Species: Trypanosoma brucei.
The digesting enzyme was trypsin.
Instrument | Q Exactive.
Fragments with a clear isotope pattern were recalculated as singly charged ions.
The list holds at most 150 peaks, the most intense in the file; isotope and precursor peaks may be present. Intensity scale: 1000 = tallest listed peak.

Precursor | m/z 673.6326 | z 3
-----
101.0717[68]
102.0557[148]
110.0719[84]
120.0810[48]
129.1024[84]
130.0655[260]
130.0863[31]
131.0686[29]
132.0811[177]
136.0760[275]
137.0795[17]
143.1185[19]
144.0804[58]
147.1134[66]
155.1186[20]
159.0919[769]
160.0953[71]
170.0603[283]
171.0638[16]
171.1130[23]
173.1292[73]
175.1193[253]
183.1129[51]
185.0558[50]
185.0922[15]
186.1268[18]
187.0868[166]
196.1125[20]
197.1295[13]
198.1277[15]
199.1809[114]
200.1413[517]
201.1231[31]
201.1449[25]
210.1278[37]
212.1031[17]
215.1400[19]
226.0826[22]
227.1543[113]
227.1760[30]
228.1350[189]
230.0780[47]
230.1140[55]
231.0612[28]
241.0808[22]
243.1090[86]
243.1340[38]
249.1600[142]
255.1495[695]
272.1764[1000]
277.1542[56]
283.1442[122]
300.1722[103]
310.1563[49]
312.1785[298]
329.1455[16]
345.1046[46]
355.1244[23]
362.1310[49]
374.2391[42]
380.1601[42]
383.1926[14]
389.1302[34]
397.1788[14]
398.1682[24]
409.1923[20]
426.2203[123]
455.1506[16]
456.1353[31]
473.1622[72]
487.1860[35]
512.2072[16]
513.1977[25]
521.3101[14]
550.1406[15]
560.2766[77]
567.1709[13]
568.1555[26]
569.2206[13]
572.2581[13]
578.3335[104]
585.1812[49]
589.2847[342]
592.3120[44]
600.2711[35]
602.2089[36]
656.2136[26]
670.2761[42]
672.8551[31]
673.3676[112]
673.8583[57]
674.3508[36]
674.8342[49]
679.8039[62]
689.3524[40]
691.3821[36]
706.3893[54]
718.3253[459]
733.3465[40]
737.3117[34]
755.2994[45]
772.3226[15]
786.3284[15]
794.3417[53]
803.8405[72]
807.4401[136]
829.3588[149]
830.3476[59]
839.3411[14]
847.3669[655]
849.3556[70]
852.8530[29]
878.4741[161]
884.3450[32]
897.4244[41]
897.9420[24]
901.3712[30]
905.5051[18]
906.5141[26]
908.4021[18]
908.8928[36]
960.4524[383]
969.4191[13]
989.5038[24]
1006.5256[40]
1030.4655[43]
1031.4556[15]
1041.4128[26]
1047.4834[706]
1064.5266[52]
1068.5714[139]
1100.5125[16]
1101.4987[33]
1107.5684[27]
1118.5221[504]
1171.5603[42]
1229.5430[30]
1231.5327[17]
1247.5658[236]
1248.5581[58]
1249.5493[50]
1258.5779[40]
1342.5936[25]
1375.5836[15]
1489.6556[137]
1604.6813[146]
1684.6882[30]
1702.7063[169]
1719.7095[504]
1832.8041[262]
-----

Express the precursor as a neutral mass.
It comes to 2017.876 Da, via (m/z − 1.00728) × 3.

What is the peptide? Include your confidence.
* WLN[Deamidated]DNQEASLEEYNHR (0.95)

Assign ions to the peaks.
101.0717	imm(Q)
102.0557	imm(E)
110.0719	imm(H)
136.0760	imm(Y)
137.0795	imm(Y) M+1
159.0919	imm(W)
160.0953	imm(W) M+1
173.1292	int. SL-28
175.1193	y1
183.1129	int. SL-18
201.1231	int. SL
215.1400	int. LE-28
230.0780	int. DN
231.0612	int. N[Deamidated]D
243.1090	int. NQ
243.1340	int. LE
272.1764	a2
300.1722	b2
312.1785	y2
329.1455	int. QEA
345.1046	int. N[Deamidated]DN
398.1682	b3-17
409.1923	y3-17
426.2203	y3
473.1622	int. N[Deamidated]DNQ
512.2072	b4-18
513.1977	b4-17
572.2581	y4-17
589.2847	y4
679.8039	y11-17(2+)
718.3253	y5
755.2994	b6-17
772.3226	b6
794.3417	y13-17(2+)
829.3588	y6-18
830.3476	y6-17
847.3669	y6
884.3450	b7-17
901.3712	b7
908.4021	y15-17(2+)
960.4524	y7
1030.4655	y8-17
1047.4834	y8
1100.5125	y9-18
1101.4987	y9-17
1118.5221	y9
1229.5430	y10-18
1247.5658	y10
1489.6556	y12
1604.6813	y13
1702.7063	y14-17
1719.7095	y14
1832.8041	y15

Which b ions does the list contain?
b2, b6 and b7.

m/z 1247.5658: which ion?
m/z 1247.5658 represents y10, namely the last 10 residues (EASLEEYNHR), charge 1+.

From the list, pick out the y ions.
y1, y2, y3, y4, y5, y6, y7, y8, y9, y10, y12, y13, y14 and y15.